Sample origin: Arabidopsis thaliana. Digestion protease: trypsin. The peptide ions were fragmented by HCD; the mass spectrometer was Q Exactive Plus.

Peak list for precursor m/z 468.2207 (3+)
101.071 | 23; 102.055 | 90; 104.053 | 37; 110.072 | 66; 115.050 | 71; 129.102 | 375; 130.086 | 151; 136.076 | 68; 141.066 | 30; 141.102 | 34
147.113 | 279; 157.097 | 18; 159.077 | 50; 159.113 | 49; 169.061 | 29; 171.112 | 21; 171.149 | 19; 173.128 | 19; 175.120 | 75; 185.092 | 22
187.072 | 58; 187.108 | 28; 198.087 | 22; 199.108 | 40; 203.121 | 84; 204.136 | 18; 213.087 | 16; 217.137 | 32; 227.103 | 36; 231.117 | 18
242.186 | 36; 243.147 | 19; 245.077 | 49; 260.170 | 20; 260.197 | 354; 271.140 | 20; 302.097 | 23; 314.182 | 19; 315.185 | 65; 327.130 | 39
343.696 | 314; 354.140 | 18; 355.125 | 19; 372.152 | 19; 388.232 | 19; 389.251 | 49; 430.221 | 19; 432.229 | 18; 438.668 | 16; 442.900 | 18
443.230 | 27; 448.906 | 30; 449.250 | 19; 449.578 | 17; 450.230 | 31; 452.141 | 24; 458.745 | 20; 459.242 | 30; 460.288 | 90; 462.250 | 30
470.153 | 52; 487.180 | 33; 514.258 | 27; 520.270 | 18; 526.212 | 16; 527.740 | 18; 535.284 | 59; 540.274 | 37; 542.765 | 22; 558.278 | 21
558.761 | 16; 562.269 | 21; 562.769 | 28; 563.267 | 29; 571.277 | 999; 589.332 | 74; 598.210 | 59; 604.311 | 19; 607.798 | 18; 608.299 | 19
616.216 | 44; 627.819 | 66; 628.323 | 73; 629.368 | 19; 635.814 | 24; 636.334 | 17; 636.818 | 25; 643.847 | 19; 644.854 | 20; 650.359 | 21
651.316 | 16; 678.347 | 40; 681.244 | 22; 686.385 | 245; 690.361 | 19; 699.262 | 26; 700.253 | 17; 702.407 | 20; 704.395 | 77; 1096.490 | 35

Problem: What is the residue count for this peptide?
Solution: It contains 12 residues.

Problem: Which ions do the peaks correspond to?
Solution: y1 +K 147.113; y2 +K[GG] 389.251; y3 +A 460.288; y4 +E 589.332; y5 +P 686.385; y5^2 343.696; y7^2 +ET 458.745; b4 372.152; b5 +D 487.180; b6 +E 616.216; y1-H2O 129.102; y1-NH3 130.086; y7-NH3^2 450.230; b2-NH3 169.061; b4-H2O 354.140; b4-NH3 355.125; b5-NH3 470.153; b6-H2O 598.210; b7-H2O 699.262; a1 101.071; internal-GED 302.097; imm. E 102.055

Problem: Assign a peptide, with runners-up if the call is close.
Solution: QGGEDETPEAK[GG]K
Match probability: 0.99

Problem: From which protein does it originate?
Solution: RGG repeats nuclear RNA binding protein C (RGGC, Q9LVT8), residues 200 to 211; it is shared, with other genes numbering 1.

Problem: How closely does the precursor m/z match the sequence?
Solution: The m/z calculates to 468.2197, so the error is +2.2 ppm.